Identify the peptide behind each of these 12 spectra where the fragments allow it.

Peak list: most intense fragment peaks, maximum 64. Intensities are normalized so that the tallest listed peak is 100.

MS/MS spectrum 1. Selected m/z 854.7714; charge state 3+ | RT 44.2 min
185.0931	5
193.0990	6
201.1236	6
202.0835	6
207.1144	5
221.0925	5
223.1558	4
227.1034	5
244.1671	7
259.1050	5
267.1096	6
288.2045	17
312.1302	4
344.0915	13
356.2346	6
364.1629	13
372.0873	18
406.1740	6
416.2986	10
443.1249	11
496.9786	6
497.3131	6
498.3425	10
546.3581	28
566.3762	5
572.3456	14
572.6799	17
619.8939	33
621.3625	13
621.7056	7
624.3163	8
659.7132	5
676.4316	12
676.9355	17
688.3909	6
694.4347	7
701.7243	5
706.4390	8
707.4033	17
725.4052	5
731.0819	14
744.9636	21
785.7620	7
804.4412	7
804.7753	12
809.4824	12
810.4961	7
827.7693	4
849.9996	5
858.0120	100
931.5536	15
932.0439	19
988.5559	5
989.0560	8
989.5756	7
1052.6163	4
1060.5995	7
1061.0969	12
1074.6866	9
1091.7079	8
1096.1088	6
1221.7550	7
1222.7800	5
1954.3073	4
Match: C(triox)GYAGSNFPEHIFPALVGRPIIR, probability 85%; anything else, probability 15%
Marked peaks: internal GY-CO at 193.0990 | internal SN at 202.0835 | internal GY at 221.0925 | internal PE at 227.1034 | internal GSN at 259.1050 | internal EH at 267.1096 | y2+ at 288.2045 | a3+ at 344.0915 | y6++ at 356.2346 | internal PEH at 364.1629 | b3+ at 372.0873 | internal GSNF at 406.1740 | b4+ at 443.1249 | y4+ at 498.3425 | y10++ at 546.3581 | y11++ at 619.8939 | internal PEHIF at 624.3163 | y12++ at 676.4316 | y12++ M+1 at 676.9355 | y6-NH3+ at 694.4347 | y20+++ at 731.0819 | y13++ at 744.9636 | y22+++ at 804.4412 | y22+++ M+1 at 804.7753 | y14++ at 809.4824 | y15++ at 858.0120 | y16++ at 931.5536 | y17++ at 988.5559 | y17++ M+1 at 989.0560 | y19++ at 1060.5995 | y19++ M+1 at 1061.0969 | y10-NH3+ at 1074.6866 | y10+ at 1091.7079 | y20++ at 1096.1088 | y11-NH3+ at 1221.7550

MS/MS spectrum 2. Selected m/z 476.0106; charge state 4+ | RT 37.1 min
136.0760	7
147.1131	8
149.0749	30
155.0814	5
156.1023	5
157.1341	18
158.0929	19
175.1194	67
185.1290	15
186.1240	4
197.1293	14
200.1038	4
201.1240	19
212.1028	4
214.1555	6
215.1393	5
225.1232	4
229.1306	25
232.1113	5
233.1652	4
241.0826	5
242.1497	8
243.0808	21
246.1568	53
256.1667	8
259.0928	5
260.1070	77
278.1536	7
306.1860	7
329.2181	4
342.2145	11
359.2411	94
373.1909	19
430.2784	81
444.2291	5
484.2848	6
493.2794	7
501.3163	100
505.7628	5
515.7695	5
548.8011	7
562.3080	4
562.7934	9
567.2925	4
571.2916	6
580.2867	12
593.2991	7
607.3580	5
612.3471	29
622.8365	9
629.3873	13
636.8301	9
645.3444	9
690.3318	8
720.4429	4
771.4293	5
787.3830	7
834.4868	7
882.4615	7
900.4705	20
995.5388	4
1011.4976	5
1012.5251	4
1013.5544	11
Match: MQLAK(lac)KEEELQAALAR, probability 35%; MQLAKK(lac)EEELQAALAR, probability 35%; anything else, probability 30%
The doubt is over which residue is modified.
Marked peaks (top candidate): internal LA-CO at 157.1341 | y1-NH3+ at 158.0929 | y1+ at 175.1194 | internal LA at 185.1290 | internal QA at 200.1038 | internal QL-CO at 214.1555 | y2-NH3+ at 229.1306 | a2+ at 232.1113 | internal EE-H2O at 241.0826 | internal QL at 242.1497 | b2-NH3+ at 243.0808 | y2+ at 246.1568 | internal AAL at 256.1667 | internal EE at 259.0928 | b2+ at 260.1070 | internal K(lac)K at 329.2181 | y3-NH3+ at 342.2145 | y3+ at 359.2411 | b3+ at 373.1909 | y4+ at 430.2784 | b4+ at 444.2291 | y5-NH3+ at 484.2848 | y5+ at 501.3163 | b8++ at 515.7695 | b9++ at 580.2867 | y6-NH3+ at 612.3471 | b10++ at 636.8301 | b8-H2O+ at 1012.5251

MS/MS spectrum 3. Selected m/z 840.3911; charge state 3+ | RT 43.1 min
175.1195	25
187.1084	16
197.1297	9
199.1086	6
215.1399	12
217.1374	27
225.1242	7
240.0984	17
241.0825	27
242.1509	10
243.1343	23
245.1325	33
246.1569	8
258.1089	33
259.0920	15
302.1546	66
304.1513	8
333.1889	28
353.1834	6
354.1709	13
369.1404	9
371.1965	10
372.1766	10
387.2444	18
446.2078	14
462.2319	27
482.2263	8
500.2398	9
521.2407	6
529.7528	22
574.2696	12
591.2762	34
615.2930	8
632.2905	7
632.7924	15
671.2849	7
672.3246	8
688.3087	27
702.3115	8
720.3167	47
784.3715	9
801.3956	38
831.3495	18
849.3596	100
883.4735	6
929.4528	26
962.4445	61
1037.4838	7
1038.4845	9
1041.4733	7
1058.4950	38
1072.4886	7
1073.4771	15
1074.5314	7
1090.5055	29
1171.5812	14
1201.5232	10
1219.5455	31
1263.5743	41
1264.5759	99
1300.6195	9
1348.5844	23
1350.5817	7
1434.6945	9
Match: K(cm)MQQNIQELEEQLEEEESAR, probability 75%; anything else, probability 25%
Marked peaks: y1+ at 175.1195 | internal EL-CO at 215.1399 | internal EL-H2O at 225.1242 | internal QE-H2O at 240.0984 | internal EE-H2O at 241.0825 | internal IQ at 242.1509 | internal EL at 243.1343 | y2+ at 246.1569 | internal QE at 258.1089 | internal EE at 259.0920 | y3+ at 333.1889 | internal IQE-H2O at 353.1834 | internal IQE at 371.1965 | internal ELE at 372.1766 | b3+ at 446.2078 | y4+ at 462.2319 | internal QELE at 500.2398 | b8-NH3++ at 521.2407 | b8++ at 529.7528 | b4+ at 574.2696 | y5+ at 591.2762 | b5-NH3+ at 671.2849 | b5+ at 688.3087 | y6-H2O+ at 702.3115 | y6+ at 720.3167 | b6-NH3+ at 784.3715 | b6+ at 801.3956 | y7-H2O+ at 831.3495 | y7+ at 849.3596 | b7+ at 929.4528 | y8+ at 962.4445 | y17++ at 1037.4838 | b8-NH3+ at 1041.4733 | b8+ at 1058.4950 | y9-H2O+ at 1072.4886 | y9-NH3+ at 1073.4771 | y9+ at 1090.5055 | b9+ at 1171.5812 | y10+ at 1219.5455 | b10+ at 1300.6195 | y11+ at 1348.5844

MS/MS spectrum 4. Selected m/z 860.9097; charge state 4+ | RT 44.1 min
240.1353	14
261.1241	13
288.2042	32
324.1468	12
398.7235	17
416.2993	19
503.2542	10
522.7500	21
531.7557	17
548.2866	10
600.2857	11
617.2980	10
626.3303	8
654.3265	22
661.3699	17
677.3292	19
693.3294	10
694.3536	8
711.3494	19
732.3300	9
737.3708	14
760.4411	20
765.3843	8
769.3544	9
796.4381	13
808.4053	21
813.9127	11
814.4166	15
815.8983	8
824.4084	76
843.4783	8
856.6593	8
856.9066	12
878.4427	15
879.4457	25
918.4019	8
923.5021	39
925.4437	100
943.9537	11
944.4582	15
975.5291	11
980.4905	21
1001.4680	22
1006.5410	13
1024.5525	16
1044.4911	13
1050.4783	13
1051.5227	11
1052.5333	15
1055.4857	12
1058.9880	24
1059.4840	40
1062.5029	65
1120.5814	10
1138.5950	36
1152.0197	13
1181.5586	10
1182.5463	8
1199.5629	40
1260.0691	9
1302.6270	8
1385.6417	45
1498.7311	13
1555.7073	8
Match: YPIEHGIITNWDDMEKIWHHTFYN(-nh3)ELR, probability 65%; anything else, probability 35%
Marked peaks: b2+ at 261.1241 | y2+ at 288.2042 | internal WH at 324.1468 | b4+ at 503.2542 | y8-H2O++ at 522.7500 | y8++ at 531.7557 | y9++ at 600.2857 | b11-NH3++ at 654.3265 | y5+ at 677.3292 | y10++ at 693.3294 | b12-H2O++ at 711.3494 | b13-NH3++ at 769.3544 | y12++ at 813.9127 | y12++ M+1 at 814.4166 | prec-NH3++++ at 856.6593 | prec-NH3++++ M+1 at 856.9066 | y13++ at 878.4427 | b8+ at 923.5021 | y7+ at 925.4437 | y14++ at 943.9537 | y14++ M+1 at 944.4582 | y15++ at 1001.4680 | b9-H2O+ at 1006.5410 | b9+ at 1024.5525 | y8-H2O+ at 1044.4911 | y16-NH3++ at 1050.4783 | y16++ at 1058.9880 | y16++ M+1 at 1059.4840 | y8+ at 1062.5029 | b10-H2O+ at 1120.5814 | b10+ at 1138.5950 | y17++ at 1152.0197 | y9-H2O+ at 1181.5586 | y9-NH3+ at 1182.5463 | y9+ at 1199.5629 | y10+ at 1385.6417 | y11+ at 1498.7311

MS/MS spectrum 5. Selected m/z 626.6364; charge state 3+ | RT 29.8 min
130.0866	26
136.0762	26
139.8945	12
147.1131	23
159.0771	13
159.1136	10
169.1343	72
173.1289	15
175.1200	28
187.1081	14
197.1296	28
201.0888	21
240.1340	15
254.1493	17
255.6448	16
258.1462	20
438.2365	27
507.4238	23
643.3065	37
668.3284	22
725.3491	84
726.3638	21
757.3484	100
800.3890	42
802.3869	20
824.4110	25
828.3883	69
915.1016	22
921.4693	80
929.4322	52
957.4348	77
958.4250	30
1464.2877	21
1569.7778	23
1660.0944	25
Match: LREDENAEPVGT(fo)TYQK, probability 45%; LREDENAEPVGTT(fo)YQK, probability 45%
The doubt is over which residue is modified.
Marked peaks (top candidate): y1-NH3+ at 130.0866 | Imm-Y at 136.0762 | y1+ at 147.1131 | internal PV-CO at 169.1343 | internal PV at 197.1296 | internal AE at 201.0888 | internal PVG at 254.1493 | y2-NH3+ at 258.1462 | y3+ at 438.2365 | b5+ at 643.3065 | y5+ at 668.3284 | y6+ at 725.3491 | b6+ at 757.3484 | a7+ at 800.3890 | y7+ at 824.4110 | b7+ at 828.3883 | y8+ at 921.4693 | a8+ at 929.4322 | b8+ at 957.4348

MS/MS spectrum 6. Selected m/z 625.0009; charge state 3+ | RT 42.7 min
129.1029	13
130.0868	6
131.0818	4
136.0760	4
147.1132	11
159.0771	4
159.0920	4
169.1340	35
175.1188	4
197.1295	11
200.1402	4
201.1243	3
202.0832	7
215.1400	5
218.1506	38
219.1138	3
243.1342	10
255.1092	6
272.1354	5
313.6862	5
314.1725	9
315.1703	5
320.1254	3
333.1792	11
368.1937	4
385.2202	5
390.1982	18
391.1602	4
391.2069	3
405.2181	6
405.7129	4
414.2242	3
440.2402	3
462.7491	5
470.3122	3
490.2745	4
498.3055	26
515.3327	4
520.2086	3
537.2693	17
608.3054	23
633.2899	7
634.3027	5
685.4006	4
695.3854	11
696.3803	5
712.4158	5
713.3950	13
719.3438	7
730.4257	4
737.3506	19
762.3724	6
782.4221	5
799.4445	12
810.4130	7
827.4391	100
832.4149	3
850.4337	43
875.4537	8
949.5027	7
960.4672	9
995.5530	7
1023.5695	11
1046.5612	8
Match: DRLLQSNPVLEAFGN(deam)AK, probability 99%
Marked peaks: y1-H2O+ at 129.1029 | y1-NH3+ at 130.0868 | y1+ at 147.1132 | internal PV-CO at 169.1340 | internal PV at 197.1295 | y2-H2O+ at 200.1402 | y2-NH3+ at 201.1243 | internal SN at 202.0832 | internal LE-CO at 215.1400 | y2+ at 218.1506 | internal AF at 219.1138 | internal LE at 243.1342 | b2-NH3+ at 255.1092 | b2+ at 272.1354 | b5++ at 313.6862 | internal LEA at 314.1725 | y3-H2O+ at 315.1703 | internal FGN(deam) at 320.1254 | y3+ at 333.1792 | b3-NH3+ at 368.1937 | b3+ at 385.2202 | y4+ at 390.1982 | internal AFGN(deam) at 391.1602 | b7-H2O++ at 405.2181 | b7-NH3++ at 405.7129 | b7++ at 414.2242 | b8++ at 462.7491 | a4+ at 470.3122 | b4+ at 498.3055 | y5+ at 537.2693 | y6+ at 608.3054 | a6+ at 685.4006 | b6-H2O+ at 695.3854 | b6+ at 713.3950 | y7-H2O+ at 719.3438 | y7+ at 737.3506 | a7+ at 799.4445 | b7-NH3+ at 810.4130 | b7+ at 827.4391 | y8+ at 850.4337 | y9+ at 949.5027 | b9+ at 1023.5695 | y10+ at 1046.5612

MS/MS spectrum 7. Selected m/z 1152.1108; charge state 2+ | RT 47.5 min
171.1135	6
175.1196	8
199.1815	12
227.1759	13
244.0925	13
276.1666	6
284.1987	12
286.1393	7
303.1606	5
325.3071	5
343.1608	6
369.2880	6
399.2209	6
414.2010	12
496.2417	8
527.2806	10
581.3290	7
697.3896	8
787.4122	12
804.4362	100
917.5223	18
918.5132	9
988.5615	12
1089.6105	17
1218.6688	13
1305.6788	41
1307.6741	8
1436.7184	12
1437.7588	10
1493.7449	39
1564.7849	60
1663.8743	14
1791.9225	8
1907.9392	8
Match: IIGLDQVAGMSETALPGAFK(fo)TR, probability 85%; anything else, probability 15%
Marked peaks: internal IG at 171.1135 | y1+ at 175.1196 | a2+ at 199.1815 | b2+ at 227.1759 | internal DQ at 244.0925 | y2+ at 276.1666 | b3+ at 284.1987 | internal GLD at 286.1393 | internal DQV at 343.1608 | internal GLDQ at 414.2010 | y7-NH3+ at 787.4122 | y7+ at 804.4362 | y8+ at 917.5223 | y9+ at 988.5615 | y10+ at 1089.6105 | y11+ at 1218.6688 | y12+ at 1305.6788 | y13+ at 1436.7184 | y14+ at 1493.7449 | y15+ at 1564.7849 | y16+ at 1663.8743 | y17+ at 1791.9225

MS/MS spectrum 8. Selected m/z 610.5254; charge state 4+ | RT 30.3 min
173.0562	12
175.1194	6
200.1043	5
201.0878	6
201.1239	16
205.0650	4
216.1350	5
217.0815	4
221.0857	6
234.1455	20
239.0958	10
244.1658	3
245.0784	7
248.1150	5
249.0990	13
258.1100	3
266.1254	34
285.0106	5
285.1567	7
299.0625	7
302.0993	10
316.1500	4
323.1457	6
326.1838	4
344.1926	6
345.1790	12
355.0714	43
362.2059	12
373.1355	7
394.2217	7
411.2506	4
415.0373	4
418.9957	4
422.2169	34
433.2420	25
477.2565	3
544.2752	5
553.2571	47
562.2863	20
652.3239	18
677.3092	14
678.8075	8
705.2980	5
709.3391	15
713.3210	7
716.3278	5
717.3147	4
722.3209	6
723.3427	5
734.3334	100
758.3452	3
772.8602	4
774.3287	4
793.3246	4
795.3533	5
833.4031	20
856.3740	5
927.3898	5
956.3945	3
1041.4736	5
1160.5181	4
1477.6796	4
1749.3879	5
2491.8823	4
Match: HQGVMVGMGQ(deam)KDC(pam)YVGDEAQSK, probability 85%; anything else, probability 15%
Marked peaks: internal GD at 173.0562 | internal AQ at 200.1043 | internal EA at 201.0878 | y2-H2O+ at 216.1350 | internal DE-CO at 217.0815 | y2+ at 234.1455 | internal DE at 245.0784 | b2-H2O+ at 248.1150 | b2-NH3+ at 249.0990 | b2+ at 266.1254 | internal QGV at 285.1567 | internal GDE at 302.0993 | b3+ at 323.1457 | y3-H2O+ at 344.1926 | y3-NH3+ at 345.1790 | y3+ at 362.2059 | internal GDEA at 373.1355 | a4+ at 394.2217 | b4+ at 422.2169 | y4+ at 433.2420 | y5-H2O+ at 544.2752 | b5+ at 553.2571 | y5+ at 562.2863 | b6+ at 652.3239 | y6+ at 677.3092 | b7+ at 709.3391 | b13-H2O++ at 713.3210 | y7-H2O+ at 716.3278 | y7-NH3+ at 717.3147 | b13++ at 722.3209 | y7+ at 734.3334 | y8+ at 833.4031

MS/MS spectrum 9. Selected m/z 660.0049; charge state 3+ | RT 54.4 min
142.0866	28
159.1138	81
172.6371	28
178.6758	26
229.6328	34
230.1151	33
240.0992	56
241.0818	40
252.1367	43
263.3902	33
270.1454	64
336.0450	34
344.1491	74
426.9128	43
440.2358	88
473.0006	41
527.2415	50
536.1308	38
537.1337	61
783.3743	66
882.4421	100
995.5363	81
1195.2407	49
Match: (fo)-LQQELDDLLVDLDHQR, probability 40%; anything else, probability 60%
Marked peaks: b1+ at 142.0866 | b2-H2O+ at 252.1367 | b2+ at 270.1454 | y3+ at 440.2358 | b4+ at 527.2415 | y6+ at 783.3743 | y7+ at 882.4421 | y8+ at 995.5363

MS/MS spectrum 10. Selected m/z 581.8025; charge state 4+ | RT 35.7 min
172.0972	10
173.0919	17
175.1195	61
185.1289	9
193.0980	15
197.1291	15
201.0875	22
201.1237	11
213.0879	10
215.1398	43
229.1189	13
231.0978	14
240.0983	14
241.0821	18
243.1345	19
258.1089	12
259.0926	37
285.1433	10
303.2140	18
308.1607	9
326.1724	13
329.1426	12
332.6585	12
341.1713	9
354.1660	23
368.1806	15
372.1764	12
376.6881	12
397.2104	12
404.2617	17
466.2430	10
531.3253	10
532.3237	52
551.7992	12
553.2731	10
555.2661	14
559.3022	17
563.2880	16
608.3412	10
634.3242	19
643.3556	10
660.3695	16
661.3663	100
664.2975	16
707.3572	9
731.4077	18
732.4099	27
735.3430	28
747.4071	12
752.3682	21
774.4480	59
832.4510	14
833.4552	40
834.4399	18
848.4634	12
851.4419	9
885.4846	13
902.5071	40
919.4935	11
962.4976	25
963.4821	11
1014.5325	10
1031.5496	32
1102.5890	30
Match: QK(lac)HSQAVEELAEQLEQTKR, probability 70%; anything else, probability 30%
Marked peaks: internal AE-CO at 173.0919 | y1+ at 175.1195 | internal LA at 185.1289 | internal AE at 201.0875 | internal VE-CO at 201.1237 | internal EL-CO at 215.1398 | internal VE at 229.1189 | internal EE-CO at 231.0978 | internal EQ-H2O at 240.0983 | internal EE-H2O at 241.0821 | internal EL at 243.1345 | internal EQ at 258.1089 | internal EE at 259.0926 | y2+ at 303.2140 | b5-NH3++ at 332.6585 | b5++ at 341.1713 | internal EEL-H2O at 354.1660 | b6-NH3++ at 368.1806 | internal EEL at 372.1764 | b6++ at 376.6881 | y3+ at 404.2617 | b3+ at 466.2430 | y4+ at 532.3237 | y9++ at 551.7992 | b4+ at 553.2731 | b9++ at 555.2661 | y10++ at 608.3412 | y5-H2O+ at 643.3556 | y5+ at 661.3663 | b5-NH3+ at 664.2975 | b6-NH3+ at 735.3430 | b6+ at 752.3682 | y6+ at 774.4480 | b7+ at 851.4419 | y7-NH3+ at 885.4846 | y7+ at 902.5071 | y8-NH3+ at 1014.5325 | y8+ at 1031.5496 | y9+ at 1102.5890

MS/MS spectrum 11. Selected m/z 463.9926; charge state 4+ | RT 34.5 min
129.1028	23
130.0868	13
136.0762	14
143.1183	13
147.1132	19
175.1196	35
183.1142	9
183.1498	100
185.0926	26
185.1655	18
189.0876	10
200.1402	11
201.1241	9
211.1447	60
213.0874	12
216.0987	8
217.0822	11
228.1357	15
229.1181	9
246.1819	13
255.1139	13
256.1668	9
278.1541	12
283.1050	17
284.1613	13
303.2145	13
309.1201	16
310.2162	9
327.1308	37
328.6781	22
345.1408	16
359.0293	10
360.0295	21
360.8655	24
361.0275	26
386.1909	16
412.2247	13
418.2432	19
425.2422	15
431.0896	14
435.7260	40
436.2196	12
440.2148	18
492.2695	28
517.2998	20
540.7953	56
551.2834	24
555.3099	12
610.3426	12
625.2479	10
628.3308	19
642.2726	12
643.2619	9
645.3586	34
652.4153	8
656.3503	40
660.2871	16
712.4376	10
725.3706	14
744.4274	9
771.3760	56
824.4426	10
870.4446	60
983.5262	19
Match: ETNLDSLPLVDTHS(fo)KR, probability 85%; anything else, probability 15%
Marked peaks: y1+ at 175.1196 | internal SL-H2O at 183.1142 | internal LP-CO at 183.1498 | internal DT-CO at 189.0876 | internal NL-CO at 200.1402 | internal SL at 201.1241 | internal LP at 211.1447 | b2-H2O+ at 213.0874 | internal TN at 216.0987 | internal DT at 217.0822 | internal NL at 228.1357 | internal LD at 229.1181 | y4++ at 278.1541 | y2+ at 303.2145 | b3-H2O+ at 327.1308 | y5++ at 328.6781 | b3+ at 345.1408 | y9+++ at 360.8655 | y6++ at 386.1909 | y3+ at 418.2432 | internal PLVD at 425.2422 | y7++ at 435.7260 | b4-H2O+ at 440.2148 | y8++ at 492.2695 | y9++ at 540.7953 | b6-H2O+ at 642.2726 | b6-NH3+ at 643.2619 | y5+ at 656.3503 | b6+ at 660.2871 | y6+ at 771.3760 | y7+ at 870.4446 | y8+ at 983.5262

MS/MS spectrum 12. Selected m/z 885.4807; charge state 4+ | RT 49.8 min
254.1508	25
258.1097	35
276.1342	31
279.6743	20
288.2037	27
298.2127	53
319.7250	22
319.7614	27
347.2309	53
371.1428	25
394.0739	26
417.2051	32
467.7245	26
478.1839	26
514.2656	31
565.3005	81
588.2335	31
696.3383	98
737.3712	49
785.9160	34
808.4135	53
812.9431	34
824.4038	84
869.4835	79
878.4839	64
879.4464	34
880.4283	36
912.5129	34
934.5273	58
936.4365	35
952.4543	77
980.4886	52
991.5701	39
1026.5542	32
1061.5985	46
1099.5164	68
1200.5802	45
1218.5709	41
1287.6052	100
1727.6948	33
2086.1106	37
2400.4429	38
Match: IIAPPERKYSVWIGGSILASLSTFQQMW(diox)ISK, probability 40%; anything else, probability 60%
Marked peaks: internal FQ at 276.1342 | b3+ at 298.2127 | y3+ at 347.2309 | y7-H2O++ at 467.7245 | y4+ at 565.3005 | y5+ at 696.3383 | y6+ at 824.4038 | b16-NH3++ at 869.4835 | b17++ at 934.5273 | y7+ at 952.4543 | b20-NH3++ at 1061.5985 | y8+ at 1099.5164 | y9+ at 1200.5802 | y10+ at 1287.6052

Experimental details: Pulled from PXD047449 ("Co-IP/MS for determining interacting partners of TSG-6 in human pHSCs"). The sample was sourced from Homo sapiens. Sample details: material: primary hepatic stellate cells; treatment: vehicle (PBS); time: 1 h; extract: anti-His tag co-immunoprecipitation. The proteins underwent trypsin digestion. Measured on Orbitrap Fusion (HCD).